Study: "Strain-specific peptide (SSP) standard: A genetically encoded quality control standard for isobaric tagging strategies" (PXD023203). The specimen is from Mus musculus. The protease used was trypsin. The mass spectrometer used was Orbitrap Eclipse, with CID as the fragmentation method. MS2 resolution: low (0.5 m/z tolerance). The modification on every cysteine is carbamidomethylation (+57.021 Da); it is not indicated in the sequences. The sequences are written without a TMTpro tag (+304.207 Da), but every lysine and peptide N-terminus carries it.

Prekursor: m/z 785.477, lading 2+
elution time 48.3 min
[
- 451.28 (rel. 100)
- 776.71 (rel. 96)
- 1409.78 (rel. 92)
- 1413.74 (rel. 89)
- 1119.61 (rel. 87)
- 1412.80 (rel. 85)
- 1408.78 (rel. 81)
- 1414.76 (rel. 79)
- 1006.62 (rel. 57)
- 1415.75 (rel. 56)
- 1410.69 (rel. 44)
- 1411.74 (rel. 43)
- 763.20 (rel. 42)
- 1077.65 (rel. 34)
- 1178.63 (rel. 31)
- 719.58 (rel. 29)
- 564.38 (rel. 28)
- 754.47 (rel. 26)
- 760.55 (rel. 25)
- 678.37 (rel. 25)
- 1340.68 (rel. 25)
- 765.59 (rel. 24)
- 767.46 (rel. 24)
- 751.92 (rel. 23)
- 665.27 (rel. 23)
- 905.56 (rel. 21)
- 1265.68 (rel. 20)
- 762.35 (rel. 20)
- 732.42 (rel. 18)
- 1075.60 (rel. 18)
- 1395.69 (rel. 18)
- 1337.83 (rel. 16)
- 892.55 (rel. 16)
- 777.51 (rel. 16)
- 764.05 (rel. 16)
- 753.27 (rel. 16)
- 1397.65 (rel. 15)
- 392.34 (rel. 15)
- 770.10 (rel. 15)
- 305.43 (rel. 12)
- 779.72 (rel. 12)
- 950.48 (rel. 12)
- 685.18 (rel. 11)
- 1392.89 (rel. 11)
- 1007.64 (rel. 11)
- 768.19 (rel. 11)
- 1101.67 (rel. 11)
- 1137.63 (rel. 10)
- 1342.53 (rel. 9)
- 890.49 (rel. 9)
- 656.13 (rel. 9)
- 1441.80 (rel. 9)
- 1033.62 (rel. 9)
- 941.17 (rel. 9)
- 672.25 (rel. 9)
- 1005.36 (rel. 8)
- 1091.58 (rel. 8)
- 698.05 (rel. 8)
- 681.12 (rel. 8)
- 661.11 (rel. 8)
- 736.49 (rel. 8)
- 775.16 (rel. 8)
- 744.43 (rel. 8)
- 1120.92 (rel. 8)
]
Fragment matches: 451.28 y(1) +K, 678.37 y(3) +NI, 905.56 y(5) +IN, 1006.62 y(6) +T, 1077.65 y(7) +A, 1178.63 y(8) +T, 392.34 b(1) +S, 665.27 b(4) +TAT, 892.55 b(6) +IN, 1119.61 b(8) +NI, 1101.67 b(8)-18, 1091.58 a(8), 564.38 y(2) or b(3), 776.71 precursor-18(2+), 1007.64 y(6) isotope
Candidate sequences:
1. STATINNIK 99%
Elemental formula: C56[13C]14H122N14[15N]4O21
Theoretical neutral mass: 1568.9383 Da
Matched intensity: 32%
Bonds covered: 6 of 8
Neutral mass: 1568.939 Da
Stretches of unproven order: I5-N6, N7-I8